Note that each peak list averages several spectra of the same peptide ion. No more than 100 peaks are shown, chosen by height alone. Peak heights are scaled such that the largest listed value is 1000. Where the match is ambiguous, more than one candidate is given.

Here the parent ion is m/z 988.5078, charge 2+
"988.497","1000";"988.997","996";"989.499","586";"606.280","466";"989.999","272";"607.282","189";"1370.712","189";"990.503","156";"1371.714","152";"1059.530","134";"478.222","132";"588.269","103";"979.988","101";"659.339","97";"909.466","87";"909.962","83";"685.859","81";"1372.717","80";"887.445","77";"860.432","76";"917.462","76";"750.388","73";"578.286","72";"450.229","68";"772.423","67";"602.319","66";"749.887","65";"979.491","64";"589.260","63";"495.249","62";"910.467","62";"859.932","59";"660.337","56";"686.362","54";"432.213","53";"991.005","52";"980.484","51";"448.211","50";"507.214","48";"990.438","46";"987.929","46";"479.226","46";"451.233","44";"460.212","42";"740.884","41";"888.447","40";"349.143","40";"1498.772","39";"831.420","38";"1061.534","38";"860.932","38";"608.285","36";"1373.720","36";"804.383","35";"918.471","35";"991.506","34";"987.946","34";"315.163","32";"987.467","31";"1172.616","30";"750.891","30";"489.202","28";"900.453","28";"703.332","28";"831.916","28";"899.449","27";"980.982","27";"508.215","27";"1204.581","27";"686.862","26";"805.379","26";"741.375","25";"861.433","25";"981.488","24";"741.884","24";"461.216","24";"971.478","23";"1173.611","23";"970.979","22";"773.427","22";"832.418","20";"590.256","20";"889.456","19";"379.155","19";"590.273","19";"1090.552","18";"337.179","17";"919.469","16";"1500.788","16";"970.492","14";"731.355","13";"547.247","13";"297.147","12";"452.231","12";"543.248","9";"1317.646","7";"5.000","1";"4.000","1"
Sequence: SAVGYQPTLATDLGGLQER (prob. 0.99)
Molecular formula: C85H138N24O30 | Calculated monoisotopic mass: 1975.0011 Da | Intensity explained: 90% | Organism: Zea mays | Residues the ladder does not order: S1-A2, A10-T11, G15-L16, Q17-R19
Labelled peaks: prec++ 988.497, prec++ M+1 988.997, prec++ M+2 989.499, b6+ 606.280, prec++ M+3 989.999, b6+ M+1 607.282, y13+ 1370.712, y13+ M+1 1371.714, y10+ 1059.530, b5+ 478.222, b6-H2O+ 588.269, prec-NH3++ 979.988, y6+ 659.339, y17++ 909.466, y17++ M+1 909.962, y13++ 685.859, y13+ M+2 1372.717, y8+ 887.445, y16++ M+1 860.432, b9+ 917.462, y14++ M+1 750.388, a6+ 578.286, a5+ 450.229, y7+ 772.423, y5+ 602.319, y14++ 749.887, prec-H2O++ 979.491, b6-NH3+ 589.260, y17++ M+2 910.467, y16++ 859.932, y6+ M+1 660.337, y13++ M+1 686.362, y3+ 432.213, prec-NH3++ M+1 980.484, internal-VGYQ 448.211, b5+ M+1 479.226, a5+ M+1 451.233, b5-H2O+ 460.212, y14-H2O++ 740.884, y8+ M+1 888.447, internal-GYQ 349.143, y14+ 1498.772, y15++ 831.420, y16++ M+2 860.932, b6+ M+2 608.285, y13+ M+3 1373.720, b8+ 804.383, b9+ M+1 918.471, b4+ 315.163, y11+ 1172.616, y14++ M+2 750.891, b9-H2O+ M+1 900.453, b7+ 703.332, y15++ M+1 831.916, b9-H2O+ 899.449, prec-NH3++ M+2 980.982, b12+ 1204.581, y13++ M+2 686.862, b8+ M+1 805.379, y14-NH3++ 741.375, y16++ M+3 861.433, prec-NH3++ M+3 981.488, y14-NH3++ M+1 741.884, b5-H2O+ M+1 461.216, y11+ M+1 1173.611, y7+ M+1 773.427, y15++ M+2 832.418, b6-NH3+ M+1 590.256, a9+ 889.456, b6-NH3+ M+1 590.273, b9+ M+2 919.469, b10-H2O+ 970.492, a5+ M+2 452.231, b13+ 1317.646

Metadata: The sample comes from Zea mays. MS/MS fragmentation: CID.